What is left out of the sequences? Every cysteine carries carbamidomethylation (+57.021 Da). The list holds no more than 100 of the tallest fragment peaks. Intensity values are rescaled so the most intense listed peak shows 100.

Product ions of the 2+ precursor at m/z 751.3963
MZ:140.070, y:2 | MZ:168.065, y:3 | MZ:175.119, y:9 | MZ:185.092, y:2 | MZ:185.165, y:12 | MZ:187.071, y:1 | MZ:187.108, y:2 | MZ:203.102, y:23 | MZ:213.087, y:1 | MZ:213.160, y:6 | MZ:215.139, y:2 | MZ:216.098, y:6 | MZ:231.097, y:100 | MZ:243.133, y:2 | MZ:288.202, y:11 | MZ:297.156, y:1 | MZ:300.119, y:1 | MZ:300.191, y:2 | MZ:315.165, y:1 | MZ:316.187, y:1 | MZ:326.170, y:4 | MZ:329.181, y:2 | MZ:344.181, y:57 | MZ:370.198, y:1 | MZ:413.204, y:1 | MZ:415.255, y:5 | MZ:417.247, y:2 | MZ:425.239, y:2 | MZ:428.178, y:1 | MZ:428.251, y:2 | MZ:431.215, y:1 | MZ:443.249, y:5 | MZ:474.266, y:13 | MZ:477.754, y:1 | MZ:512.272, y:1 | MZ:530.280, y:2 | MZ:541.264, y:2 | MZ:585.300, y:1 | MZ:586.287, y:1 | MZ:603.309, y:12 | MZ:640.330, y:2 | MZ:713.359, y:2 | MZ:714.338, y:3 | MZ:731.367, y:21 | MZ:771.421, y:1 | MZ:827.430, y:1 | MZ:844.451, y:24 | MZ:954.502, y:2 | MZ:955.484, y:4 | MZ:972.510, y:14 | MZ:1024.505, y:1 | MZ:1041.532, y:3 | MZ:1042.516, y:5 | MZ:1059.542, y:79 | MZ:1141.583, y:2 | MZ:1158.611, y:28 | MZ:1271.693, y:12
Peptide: TELVSQLQEGEIR
Assignment confidence: secure, 99%
Modified residues: none
Mass error: -0.2 ppm
Matched intensity: 97%
Bond coverage: 11 of 12
Organism: Caulobacter vibrioides
Fragment ions: 231.097 b2, 1059.542 y9, 344.181 b3, 1158.611 y10, 844.451 y7, 203.102 a2, 731.367 y6, 972.510 y8, 474.266 y4, 185.165 int LV-CO, 603.309 y5, 1271.693 y11, 288.202 y2, 175.119 y1, 216.098 int SQ, 213.160 int LV, 1042.516 y9-NH3, 415.255 a4, 443.249 b4, 326.170 b3-H2O, 955.484 y8-NH3, 714.338 y6-NH3, 1041.532 y9-H2O, 243.133 int EL, 530.280 b5, 640.330 b6-H2O, 1141.583 y10-NH3, 300.191 int LVS, 713.359 y6-H2O, 187.108 int VS, 329.181 int SQL, 417.247 y3, 425.239 b4-H2O, 215.139 int EL-CO, 428.251 int LVSQ, 954.502 y8-H2O, 771.421 b7, 316.187 a3, 315.165 int VSQ, 586.287 y5-NH3, 213.087 b2-H2O, 477.754 y8-H2O++, 827.430 y7-NH3, 585.300 y5-H2O, 512.272 b5-H2O, 297.156 int VSQ-H2O, 187.071 int EG

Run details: Sample species: Caulobacter vibrioides. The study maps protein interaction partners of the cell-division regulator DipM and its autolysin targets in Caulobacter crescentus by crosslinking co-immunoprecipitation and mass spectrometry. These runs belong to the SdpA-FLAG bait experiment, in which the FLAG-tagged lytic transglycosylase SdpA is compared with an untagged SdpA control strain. Sample details: strain: NA1000 derivative; material: cells; extract: anti-FLAG co-immunoprecipitation after formaldehyde crosslinking. The sample was digested using trypsin. The spectra come from Q Exactive Plus, and fragmentation was by HCD.